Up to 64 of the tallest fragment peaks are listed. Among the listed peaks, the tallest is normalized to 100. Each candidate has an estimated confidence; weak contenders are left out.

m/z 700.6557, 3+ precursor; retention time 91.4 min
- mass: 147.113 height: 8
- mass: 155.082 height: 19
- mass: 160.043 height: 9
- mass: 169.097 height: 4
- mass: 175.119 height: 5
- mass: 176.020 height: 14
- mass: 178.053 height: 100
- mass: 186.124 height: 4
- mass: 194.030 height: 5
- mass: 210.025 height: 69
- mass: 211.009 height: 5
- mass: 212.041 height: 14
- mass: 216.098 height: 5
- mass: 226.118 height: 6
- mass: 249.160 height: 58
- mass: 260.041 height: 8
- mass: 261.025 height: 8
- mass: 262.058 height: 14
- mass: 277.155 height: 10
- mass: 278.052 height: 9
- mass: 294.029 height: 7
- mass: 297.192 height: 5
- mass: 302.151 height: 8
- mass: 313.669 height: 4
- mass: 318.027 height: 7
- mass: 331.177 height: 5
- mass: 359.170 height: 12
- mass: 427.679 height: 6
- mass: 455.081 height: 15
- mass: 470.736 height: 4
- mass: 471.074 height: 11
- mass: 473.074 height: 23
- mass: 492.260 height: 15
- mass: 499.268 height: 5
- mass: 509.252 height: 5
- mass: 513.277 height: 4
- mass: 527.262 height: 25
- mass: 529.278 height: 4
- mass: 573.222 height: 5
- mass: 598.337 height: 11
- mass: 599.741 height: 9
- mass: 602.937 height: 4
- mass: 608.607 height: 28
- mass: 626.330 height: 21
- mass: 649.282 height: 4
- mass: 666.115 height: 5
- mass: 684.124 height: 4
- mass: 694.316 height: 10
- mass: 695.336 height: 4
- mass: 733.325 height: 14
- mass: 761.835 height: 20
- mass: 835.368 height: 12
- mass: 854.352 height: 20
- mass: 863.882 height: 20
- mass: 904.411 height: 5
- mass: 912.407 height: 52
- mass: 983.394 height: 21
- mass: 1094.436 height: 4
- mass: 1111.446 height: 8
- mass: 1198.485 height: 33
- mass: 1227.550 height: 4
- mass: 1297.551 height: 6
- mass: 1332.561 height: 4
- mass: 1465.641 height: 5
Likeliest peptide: YLPGFGPAVSQEC(+57.02)SDC(+57.02)GKK - confident, 99%
PTMs: carbamidomethylation on C13 and carbamidomethylation on C16 | Chemical formula: C90H138N24O30S2 | Mass error: +0.0 ppm | Share of listed intensity explained: 47% | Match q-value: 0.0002
Assignments: y1 at 147.113, y4 at 492.260, y6 at 694.316, y7 at 854.352, y7²⁺ at 427.679, y8 at 983.394, y9 at 1111.446, y10 at 1198.485, y10²⁺ at 599.741, y11 at 1297.551, y11²⁺ at 649.282, y13 at 1465.641, y13²⁺ at 733.325, y14²⁺ at 761.835, y15²⁺ at 835.368, y16²⁺ at 863.882, y17²⁺ at 912.407, y17³⁺ at 608.607, b2 at 277.155, a2 at 249.160, internal GPA at 226.118, internal PGF at 302.151, internal PGFG at 359.170, internal PGFGPA at 527.262

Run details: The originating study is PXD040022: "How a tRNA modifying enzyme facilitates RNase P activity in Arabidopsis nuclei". Source organism: Nicotiana benthamiana. Sample details: material: leaves; extract: immunoprecipitation. Proteolysis was carried out with trypsin. Acquisition instrument: Q Exactive.